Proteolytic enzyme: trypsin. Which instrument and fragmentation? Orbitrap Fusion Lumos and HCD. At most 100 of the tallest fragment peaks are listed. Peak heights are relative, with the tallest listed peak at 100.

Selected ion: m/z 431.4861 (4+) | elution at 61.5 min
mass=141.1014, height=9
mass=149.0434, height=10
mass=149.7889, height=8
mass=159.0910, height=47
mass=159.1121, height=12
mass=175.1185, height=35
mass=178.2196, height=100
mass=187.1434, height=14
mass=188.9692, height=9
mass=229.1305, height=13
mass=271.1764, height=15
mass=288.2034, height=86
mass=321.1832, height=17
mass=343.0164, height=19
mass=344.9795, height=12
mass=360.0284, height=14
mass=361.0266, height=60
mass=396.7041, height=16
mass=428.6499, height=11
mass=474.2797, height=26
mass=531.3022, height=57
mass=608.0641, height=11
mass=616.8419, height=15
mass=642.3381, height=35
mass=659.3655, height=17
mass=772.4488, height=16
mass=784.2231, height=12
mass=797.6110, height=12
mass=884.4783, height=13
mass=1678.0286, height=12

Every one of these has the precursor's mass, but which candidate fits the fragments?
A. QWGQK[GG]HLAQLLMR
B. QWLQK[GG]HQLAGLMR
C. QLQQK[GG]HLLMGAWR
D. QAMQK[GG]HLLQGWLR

The answer is D. For the b and y ions, the match counts are 1 for A, 1 for B, 1 for C and 6 for D.

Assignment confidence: secure, 99%
Fragment assignments:
159.0910 Imm-W
175.1185 y1
229.1305 y3-NH3²⁺
271.1764 y2-NH3
288.2034 y2
474.2797 y3
531.3022 y4
642.3381 y5-NH3
659.3655 y5
772.4488 y6